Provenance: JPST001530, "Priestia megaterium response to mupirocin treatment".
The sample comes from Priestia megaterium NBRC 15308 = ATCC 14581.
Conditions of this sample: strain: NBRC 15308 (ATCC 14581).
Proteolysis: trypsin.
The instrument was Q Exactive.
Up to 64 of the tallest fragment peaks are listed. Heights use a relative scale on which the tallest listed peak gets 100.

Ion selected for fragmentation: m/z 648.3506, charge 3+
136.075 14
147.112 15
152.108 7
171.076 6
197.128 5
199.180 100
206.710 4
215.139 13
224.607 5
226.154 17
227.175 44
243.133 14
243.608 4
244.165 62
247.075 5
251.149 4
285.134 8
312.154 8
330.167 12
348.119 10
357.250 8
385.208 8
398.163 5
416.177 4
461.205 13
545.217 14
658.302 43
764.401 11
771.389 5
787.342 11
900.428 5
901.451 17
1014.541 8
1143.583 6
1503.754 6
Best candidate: LLLTDMLEIHFMELPK (confidence 65%); else LLLTDMIEIHFMELPK (confidence 35%)
The sequence fits with Ile and with Leu.
Observed mass: 1942.030 Da
Fragment ions for the leading candidate:
- y1, 147.112
- int(LT-18), 197.128
- a2, 199.180
- int(LT), 215.139
- y2-18, 226.154
- b2, 227.175
- int(LE), 243.133
- y2, 244.165
- int(DM), 247.075
- int(IH), 251.149
- int(HF), 285.134
- int(LTD-18), 312.154
- int(LTD), 330.167
- int(TDM), 348.119
- y3, 357.250
- int(HFM), 416.177
- int(LTDM), 461.205
- int(HFME), 545.217
- y6, 764.401
- y7, 901.451
- y8, 1014.541
- y9, 1143.583